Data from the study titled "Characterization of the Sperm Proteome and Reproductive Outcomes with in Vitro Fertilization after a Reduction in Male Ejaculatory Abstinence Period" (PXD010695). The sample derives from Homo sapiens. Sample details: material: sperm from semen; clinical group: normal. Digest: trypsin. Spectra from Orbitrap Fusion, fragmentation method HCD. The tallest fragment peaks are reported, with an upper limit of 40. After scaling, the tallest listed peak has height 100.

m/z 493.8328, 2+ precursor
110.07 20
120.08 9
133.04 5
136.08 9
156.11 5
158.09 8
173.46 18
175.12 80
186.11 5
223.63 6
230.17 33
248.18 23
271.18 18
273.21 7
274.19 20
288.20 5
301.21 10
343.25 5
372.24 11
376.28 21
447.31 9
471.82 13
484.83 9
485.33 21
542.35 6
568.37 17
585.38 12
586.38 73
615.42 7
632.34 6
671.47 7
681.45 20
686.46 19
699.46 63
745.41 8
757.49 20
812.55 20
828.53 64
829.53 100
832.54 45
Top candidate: [+229.1629]-AALTIIR (prob. 50%) / [+229.1629]-AAITILR (prob. 50%)
The I/L forms fit the peaks equally well.
Labelled peaks for the leading candidate:
158.09	y1-NH3
175.12	y1
230.17	cleaved tag
271.18	y2-NH3
273.21	a1
288.20	y2
301.21	b1
372.24	b2
484.83	precursor-H2O++
485.33	b3
568.37	b4-H2O
586.38	b4
615.42	y5
671.47	a5
681.45	b5-H2O
686.46	y6
699.46	b5
812.55	b6